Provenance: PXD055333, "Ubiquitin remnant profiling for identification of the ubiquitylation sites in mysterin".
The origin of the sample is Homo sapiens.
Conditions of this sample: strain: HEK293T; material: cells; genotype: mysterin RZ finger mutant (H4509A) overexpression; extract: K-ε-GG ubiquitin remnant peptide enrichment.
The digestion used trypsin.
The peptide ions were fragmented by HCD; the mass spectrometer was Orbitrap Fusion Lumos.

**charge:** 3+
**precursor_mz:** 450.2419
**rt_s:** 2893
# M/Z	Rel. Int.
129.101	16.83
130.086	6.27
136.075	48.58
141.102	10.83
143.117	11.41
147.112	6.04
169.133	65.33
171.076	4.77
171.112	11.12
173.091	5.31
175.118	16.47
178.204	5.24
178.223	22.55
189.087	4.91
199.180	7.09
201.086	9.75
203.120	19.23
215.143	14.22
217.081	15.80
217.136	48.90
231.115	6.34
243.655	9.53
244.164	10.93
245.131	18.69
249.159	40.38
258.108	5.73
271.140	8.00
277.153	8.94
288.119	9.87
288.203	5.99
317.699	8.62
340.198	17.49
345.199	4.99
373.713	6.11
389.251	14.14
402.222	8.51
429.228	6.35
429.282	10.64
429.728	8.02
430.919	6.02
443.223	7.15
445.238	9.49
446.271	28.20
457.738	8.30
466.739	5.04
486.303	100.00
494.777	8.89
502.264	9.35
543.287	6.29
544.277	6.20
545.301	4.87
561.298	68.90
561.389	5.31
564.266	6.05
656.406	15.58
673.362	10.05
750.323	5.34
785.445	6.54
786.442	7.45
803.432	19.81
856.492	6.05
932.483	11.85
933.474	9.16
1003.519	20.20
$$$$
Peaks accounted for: 147.112 y1 | 389.251 y2 | 486.303 y3 | 243.655 y3^2 | 656.406 y5 | 785.445 y6 | 856.492 y7 | 277.153 b2 | 564.266 b5 | 750.323 b7 | 129.101 y1-18 | 130.086 y1-17 | 249.159 a2 | 258.108 internal AEG | 288.119 internal TDA | 136.075 immonium Y
Peptide candidates:
1. YITDAEGLPK(+114.04)K [99%]
Modifications: a diglycine remnant of ubiquitin on K10; Intensity explained: 32%; Backbone bonds with an ion: 8 of 10; Protein's organism: Homo sapiens; Precursor neutral mass: 1347.704 Da; Specificity: one end was not made by the enzyme